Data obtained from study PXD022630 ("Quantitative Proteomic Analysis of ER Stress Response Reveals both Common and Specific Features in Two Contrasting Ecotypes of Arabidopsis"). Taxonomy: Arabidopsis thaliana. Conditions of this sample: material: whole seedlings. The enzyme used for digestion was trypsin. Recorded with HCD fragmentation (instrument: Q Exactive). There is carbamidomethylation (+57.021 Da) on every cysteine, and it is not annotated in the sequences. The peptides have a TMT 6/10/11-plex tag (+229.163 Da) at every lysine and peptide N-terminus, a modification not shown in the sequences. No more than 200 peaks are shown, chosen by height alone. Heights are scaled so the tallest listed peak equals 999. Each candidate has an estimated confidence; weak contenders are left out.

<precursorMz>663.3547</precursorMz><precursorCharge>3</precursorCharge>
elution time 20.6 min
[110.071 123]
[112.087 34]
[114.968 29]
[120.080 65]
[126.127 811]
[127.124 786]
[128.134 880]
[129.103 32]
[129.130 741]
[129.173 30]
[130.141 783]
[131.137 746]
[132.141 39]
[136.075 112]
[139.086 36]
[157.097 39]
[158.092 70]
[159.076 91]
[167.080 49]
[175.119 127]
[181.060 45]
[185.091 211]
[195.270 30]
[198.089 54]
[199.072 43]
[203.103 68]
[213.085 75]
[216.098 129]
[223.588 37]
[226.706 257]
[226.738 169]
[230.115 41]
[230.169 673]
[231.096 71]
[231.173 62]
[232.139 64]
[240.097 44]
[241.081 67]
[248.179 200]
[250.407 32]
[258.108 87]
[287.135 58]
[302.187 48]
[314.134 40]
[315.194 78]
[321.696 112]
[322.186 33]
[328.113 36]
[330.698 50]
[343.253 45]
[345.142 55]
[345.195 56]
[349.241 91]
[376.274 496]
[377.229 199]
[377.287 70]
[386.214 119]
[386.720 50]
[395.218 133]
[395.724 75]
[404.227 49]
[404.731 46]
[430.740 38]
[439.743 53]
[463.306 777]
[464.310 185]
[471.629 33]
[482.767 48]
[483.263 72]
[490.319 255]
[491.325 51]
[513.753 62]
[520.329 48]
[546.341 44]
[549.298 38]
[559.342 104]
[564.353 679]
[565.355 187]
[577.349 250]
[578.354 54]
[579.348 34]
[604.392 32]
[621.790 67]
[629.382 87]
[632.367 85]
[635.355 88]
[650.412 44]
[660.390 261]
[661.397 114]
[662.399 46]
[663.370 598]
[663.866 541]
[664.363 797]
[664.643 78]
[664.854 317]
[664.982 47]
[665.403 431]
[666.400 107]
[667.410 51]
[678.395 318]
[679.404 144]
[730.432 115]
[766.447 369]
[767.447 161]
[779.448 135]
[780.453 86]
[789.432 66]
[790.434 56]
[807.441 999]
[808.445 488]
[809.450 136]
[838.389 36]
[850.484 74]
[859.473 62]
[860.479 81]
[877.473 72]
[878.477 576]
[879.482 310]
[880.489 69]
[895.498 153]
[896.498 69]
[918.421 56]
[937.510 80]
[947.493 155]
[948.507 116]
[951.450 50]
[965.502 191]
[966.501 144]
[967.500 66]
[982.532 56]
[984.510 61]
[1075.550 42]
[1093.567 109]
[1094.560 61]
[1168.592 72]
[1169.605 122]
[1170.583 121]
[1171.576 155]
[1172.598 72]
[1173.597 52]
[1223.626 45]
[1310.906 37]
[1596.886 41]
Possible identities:
* FLSTEASQETTTSK [0.99]
Modifications: only the fixed ones; Elemental formula: C80[13C]8H144N18[15N]2O31; Precursor mass error: -4.7 ppm; Matched intensity: 69%; Neutral mass: 1987.042 Da
What each peak is: imm F 120.08, tag reporter 126.13, tag reporter 127.12, tag reporter 128.13, tag reporter 129.13, tag reporter 130.14, tag reporter 131.14, tag reporter M+1 132.14, int(AS) 159.08, int(TT-H2O) 185.09, int(SQ-H2O) 198.09, int(TT) 203.10, int(TE-H2O) 213.09, int(SQ) 216.10, int(QE-CO) 230.12, cleaved tag 230.17, int(TE) 231.10, cleaved tag M+1 231.17, int(QE-H2O) 240.10, int(QE) 258.11, int(ASQ) 287.14, int(SQE) 345.14, a1 349.24, y1 376.27, y2 463.31, y2 M+1 464.31, b2 490.32, b2 M+1 491.33, y3-H2O 546.34, b3-H2O 559.34, y3 564.35, y3 M+1 565.36, b3 577.35, b3 M+1 578.35, b3 M+2 579.35, a4 650.41, b4-H2O 660.39, b4-H2O M+1 661.40, b4-H2O M+2 662.40, y4 665.40, y4 M+1 666.40, y4 M+2 667.41, b4 678.40, b4 M+1 679.40, y5 766.45, y5 M+1 767.45, a5 779.45, a5 M+1 780.45, b5-H2O 789.43, b5-H2O M+1 790.43, b5 807.44, b5 M+1 808.45, b5 M+2 809.45, a6 850.48, b6-H2O 860.48, y6-H2O 877.47, b6 878.48, b6 M+1 879.48, b6 M+2 880.49, y6 895.50, y6 M+1 896.50, a7 937.51, b7-H2O 947.49, b7-H2O M+1 948.51, b7 965.50, b7 M+1 966.50, b7 M+2 967.50, b8-H2O 1075.55, b8 1093.57, b8 M+1 1094.56